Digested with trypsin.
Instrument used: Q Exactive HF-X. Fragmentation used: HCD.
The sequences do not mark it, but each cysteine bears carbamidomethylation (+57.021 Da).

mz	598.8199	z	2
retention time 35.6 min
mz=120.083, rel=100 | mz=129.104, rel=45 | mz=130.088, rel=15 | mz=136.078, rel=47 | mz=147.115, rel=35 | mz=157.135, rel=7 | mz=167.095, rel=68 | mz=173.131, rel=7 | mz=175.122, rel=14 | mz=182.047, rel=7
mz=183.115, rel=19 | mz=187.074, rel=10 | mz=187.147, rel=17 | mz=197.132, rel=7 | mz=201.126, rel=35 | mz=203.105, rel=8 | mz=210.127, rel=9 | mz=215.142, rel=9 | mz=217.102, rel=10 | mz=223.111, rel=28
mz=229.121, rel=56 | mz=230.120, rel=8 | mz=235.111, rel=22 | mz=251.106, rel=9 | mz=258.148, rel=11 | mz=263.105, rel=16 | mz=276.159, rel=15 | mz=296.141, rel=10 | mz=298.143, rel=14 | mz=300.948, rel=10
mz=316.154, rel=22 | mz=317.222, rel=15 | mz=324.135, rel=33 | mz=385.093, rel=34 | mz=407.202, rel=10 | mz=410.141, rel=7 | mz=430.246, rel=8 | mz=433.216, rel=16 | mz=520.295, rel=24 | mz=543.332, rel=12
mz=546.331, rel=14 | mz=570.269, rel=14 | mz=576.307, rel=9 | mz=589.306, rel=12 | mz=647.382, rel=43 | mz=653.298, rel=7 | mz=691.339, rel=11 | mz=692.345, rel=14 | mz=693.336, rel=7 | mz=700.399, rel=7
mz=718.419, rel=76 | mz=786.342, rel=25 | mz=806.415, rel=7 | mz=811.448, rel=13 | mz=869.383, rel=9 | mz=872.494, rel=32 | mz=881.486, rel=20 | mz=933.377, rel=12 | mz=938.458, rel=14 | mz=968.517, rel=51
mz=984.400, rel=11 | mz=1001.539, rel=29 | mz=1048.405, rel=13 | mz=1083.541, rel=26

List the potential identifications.
LDSYATTQGLK
Estimated probability: 99%

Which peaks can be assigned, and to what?
y1 at 147.115, y3 at 317.222, y5 at 546.331, y6 at 647.382, y7 at 718.419, y8 at 881.486, y9 at 968.517, y10 at 1083.541, b2 at 229.121, b3 at 316.154, y1-H2O at 129.104, y1-NH3 at 130.088, b3-H2O at 298.143, a2 at 201.126, Y immonium at 136.078

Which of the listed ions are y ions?
y1, y3, y5, y6, y7, y8, y9 and y10.

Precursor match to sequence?
By calculation the m/z is 598.8115, which means an error of +14.0 ppm.

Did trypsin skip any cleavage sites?
No.

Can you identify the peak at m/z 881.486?
mz=881.486; ion=y8; description=the last 8 residues (YATTQGLK), charge 1+